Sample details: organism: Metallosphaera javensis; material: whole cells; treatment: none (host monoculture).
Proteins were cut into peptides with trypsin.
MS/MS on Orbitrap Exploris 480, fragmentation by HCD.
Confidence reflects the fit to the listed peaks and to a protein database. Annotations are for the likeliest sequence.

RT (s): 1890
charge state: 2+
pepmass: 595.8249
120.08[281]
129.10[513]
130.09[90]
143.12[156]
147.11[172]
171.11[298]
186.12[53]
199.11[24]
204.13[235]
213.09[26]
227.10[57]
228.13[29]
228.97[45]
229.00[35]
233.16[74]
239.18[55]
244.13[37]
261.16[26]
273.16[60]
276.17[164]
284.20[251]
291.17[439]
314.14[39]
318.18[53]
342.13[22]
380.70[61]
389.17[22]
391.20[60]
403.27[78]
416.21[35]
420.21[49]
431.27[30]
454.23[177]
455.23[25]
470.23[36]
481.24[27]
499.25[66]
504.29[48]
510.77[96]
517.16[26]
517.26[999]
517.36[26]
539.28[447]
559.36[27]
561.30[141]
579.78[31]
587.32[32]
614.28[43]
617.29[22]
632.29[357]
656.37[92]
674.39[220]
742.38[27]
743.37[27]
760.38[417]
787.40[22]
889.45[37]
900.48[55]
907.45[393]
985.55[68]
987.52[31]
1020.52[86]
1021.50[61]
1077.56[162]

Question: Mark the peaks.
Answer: 517.26 [y5+] | 129.10 [y1-H2O+] | 539.28 [y10++] | 291.17 [y3+] | 760.38 [y7+] | 907.45 [y8+] | 632.29 [y6+] | 171.11 [b2+] | 120.08 [imm F] | 284.20 [b3+] | 204.13 [y2+] | 674.39 [b6+] | 454.23 [y8++] | 147.11 [y1+] | 276.17 [internal FK] | 1077.56 [y10+] | 143.12 [a2+] | 510.77 [y9++] | 656.37 [b6-H2O+] | 130.09 [y1-NH3+] | 403.27 [a4+] | 233.16 [internal LF-CO] | 499.25 [y5-H2O+] | 380.70 [y7++] | 391.20 [internal FKD] | 273.16 [y3-H2O+] | 227.10 [internal PE] | 900.48 [b8+] | 318.18 [internal GLF] | 186.12 [y2-H2O+] | 420.21 [y4+] | 504.29 [internal LFKD] | 614.28 [y6-H2O+] | 314.14 [internal PES] | 889.45 [y8-H2O+] | 244.13 [internal KD] | 470.23 [internal KDPE] | 987.52 [b9+] | 431.27 [b4+] | 559.36 [b5+] | 261.16 [internal LF] | 213.09 [internal DP] | 199.11 [internal PE-CO] | 342.13 [internal DPE]

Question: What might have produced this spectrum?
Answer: IGLFKDPESGK
Estimated probability: 99%

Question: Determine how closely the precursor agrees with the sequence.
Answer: Theoretical m/z = 595.8244, thus error = +0.8 ppm.

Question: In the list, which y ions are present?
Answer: y1, y2, y3, y4, y5, y6, y7, y8, y9 and y10.

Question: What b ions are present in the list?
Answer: b2, b3, b4, b5, b6, b8 and b9.

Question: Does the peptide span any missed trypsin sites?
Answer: The chain stayed uncut after K5, which makes 1.